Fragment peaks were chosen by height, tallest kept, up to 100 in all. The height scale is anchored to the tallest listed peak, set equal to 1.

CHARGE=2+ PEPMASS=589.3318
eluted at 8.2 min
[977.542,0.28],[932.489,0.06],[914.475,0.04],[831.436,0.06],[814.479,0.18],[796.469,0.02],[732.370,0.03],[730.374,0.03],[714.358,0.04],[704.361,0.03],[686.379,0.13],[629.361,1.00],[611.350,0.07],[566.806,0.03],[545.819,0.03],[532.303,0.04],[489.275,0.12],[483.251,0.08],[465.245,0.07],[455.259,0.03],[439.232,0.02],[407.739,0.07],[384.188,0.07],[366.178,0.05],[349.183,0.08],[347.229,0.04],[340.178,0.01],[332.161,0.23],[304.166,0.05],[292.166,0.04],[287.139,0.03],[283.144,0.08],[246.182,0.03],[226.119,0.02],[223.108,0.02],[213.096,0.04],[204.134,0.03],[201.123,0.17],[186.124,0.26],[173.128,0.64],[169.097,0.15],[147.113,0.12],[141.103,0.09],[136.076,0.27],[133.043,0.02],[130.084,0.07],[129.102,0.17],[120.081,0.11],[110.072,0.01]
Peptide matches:
  SIYK[+57.0215]PGQTVK 0.75
Measured neutral mass: 1176.649 Da
Identified fragments: y6 at 629.361 | a2 at 173.128 | y8 at 977.542 | imm(Y) at 136.076 | y7 at 814.479 | y1-H2O at 129.102 | b2 at 201.123 | y8^2 at 489.275 | y1 at 147.113 | internal-PGQT at 384.188 | y6-H2O at 611.350 | y7^2 at 407.739 | y1-NH3 at 130.084 | b8 at 932.489 | b7 at 831.436 | y3 at 347.229 | b8-H2O at 914.475 | y2 at 246.182 | y9^2 at 545.819 | y7-H2O at 796.469

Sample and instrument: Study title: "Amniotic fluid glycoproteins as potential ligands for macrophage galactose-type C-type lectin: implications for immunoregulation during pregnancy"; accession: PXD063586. Sample from Homo sapiens. The sample: material: amniotic fluid. The proteins underwent trypsin digestion. MS/MS acquired on Orbitrap Exploris 480.